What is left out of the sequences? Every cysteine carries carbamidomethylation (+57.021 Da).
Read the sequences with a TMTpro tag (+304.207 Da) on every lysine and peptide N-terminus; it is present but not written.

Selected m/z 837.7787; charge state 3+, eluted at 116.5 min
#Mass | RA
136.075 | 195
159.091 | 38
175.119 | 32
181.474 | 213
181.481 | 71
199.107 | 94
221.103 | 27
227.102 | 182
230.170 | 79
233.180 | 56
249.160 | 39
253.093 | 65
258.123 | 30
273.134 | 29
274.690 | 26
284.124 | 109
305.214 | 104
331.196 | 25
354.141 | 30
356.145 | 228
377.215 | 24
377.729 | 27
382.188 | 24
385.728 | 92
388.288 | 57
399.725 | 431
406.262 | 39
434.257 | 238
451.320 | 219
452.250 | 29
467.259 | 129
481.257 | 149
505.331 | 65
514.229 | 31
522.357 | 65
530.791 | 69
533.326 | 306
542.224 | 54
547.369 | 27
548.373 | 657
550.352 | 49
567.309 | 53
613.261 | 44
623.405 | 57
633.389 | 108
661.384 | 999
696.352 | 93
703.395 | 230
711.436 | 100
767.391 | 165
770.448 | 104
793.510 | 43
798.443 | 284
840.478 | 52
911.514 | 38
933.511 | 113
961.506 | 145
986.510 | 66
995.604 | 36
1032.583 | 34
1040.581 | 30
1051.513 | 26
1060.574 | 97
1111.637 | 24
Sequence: M(+15.99)SLDPADLTHDTTGLTAK (90%)
PTMs: oxidation on M1 | Chemical formula: C95[13C]14H181N23[15N]4O37S | Calculated monoisotopic mass: 2510.3183 Da | Mass error: -1.6 ppm | Share of listed intensity explained: 15% | Backbone bonds with an ion: 7 of 17 | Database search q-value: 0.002 | Measured neutral mass: 2510.314 Da
Explained peaks: b4-CH4SO = 703.395, y1 = 451.320, b4 = 767.391, tag ion = 305.214, b7-CH4SO = 986.510, y2 = 522.357, y2-NH3 = 505.331, y3 = 623.405, y5 = 793.510, y7 = 995.604, b1 = 452.250

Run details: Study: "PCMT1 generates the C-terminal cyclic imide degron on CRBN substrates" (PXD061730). Organisms in this study: Homo sapiens and Mus musculus. The study tests whether the enzyme PCMT1 forms the C-terminal cyclic imide degron recognised by cereblon (CRBN), and how PCMT1 and CRBN regulate substrates such as GLUL and PPA1. The deposited runs are high-pH fractions of one TMT-multiplexed proteome of hippocampus from wild-type and Crbn knockout mice, with 4 mice per genotype. Peptides were generated by digestion with trypsin. Run on Orbitrap Eclipse, fragmented with HCD.